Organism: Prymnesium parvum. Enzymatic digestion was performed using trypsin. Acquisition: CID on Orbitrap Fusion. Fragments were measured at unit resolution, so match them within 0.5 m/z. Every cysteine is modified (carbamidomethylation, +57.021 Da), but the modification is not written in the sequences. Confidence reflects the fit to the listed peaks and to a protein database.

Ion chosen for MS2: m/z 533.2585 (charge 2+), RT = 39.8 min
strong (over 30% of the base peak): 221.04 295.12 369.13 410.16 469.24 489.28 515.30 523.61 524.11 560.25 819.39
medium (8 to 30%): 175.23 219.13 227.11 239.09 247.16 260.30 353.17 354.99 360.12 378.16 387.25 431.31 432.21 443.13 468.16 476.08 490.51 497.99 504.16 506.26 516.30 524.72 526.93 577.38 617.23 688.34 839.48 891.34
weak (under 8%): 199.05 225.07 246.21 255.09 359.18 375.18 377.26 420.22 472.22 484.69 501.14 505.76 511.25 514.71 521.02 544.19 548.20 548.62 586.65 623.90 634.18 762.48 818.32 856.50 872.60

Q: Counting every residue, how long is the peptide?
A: A total of 10 residues.

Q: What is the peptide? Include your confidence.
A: FVMQAGGAER
Match probability: 99%

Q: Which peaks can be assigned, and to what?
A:
175.23 y1
219.13 a2
247.16 b2
360.12 b3-H2O
375.18 y3
378.16 b3
410.16 y8^2
432.21 y4
472.22 y5-NH3
489.28 y5
506.26 b4
524.11 p-H2O^2
560.25 y6
577.38 b5
617.23 b6-NH3
634.18 b6
688.34 y7
762.48 b8
819.39 y8
891.34 b9